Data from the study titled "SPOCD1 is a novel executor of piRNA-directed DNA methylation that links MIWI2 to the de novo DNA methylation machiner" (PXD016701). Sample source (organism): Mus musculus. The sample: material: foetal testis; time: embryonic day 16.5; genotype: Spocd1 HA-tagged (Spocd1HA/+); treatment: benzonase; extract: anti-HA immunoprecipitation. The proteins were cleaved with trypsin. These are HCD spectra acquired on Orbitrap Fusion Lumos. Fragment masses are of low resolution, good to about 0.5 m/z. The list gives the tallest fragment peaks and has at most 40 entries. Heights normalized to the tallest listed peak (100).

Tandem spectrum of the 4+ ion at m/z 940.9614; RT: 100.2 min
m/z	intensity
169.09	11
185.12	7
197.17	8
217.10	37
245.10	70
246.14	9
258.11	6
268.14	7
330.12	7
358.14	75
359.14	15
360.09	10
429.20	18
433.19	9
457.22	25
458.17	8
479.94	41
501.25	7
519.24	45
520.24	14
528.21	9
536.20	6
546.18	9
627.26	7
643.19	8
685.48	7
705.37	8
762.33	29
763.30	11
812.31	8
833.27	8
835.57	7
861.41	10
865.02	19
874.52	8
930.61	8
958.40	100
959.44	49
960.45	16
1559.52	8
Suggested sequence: STPFIVPSSPTEQGGRKDEPMDM[+15.9949]SVIPVGGEPFQK - possible, 45%; else STPFIVPSSPTEQGGRKDEPM[+15.9949]DMSVIPVGGEPFQK - possible, 45%
The doubt is over which residue is modified.
Interpreted peaks for the first candidate: 519.24 -> y4, 705.37 -> y6 +GE, 762.33 -> y7 +G, 861.41 -> y8 +V, 958.40 -> y9 +P, 479.94 -> y9^2+, 536.20 -> y10^2+ +I, 874.52 -> y16^2+, 433.19 -> b4, 217.10 -> b4^2+, 546.18 -> b5 +I, 835.57 -> b23^3+, 501.25 -> y4-H2O, 268.14 -> b3-H2O, 528.21 -> b5-H2O, 627.26 -> b6-H2O, 520.24 -> y4 isotope, 763.30 -> y7 isotope, 959.44 -> y9 isotope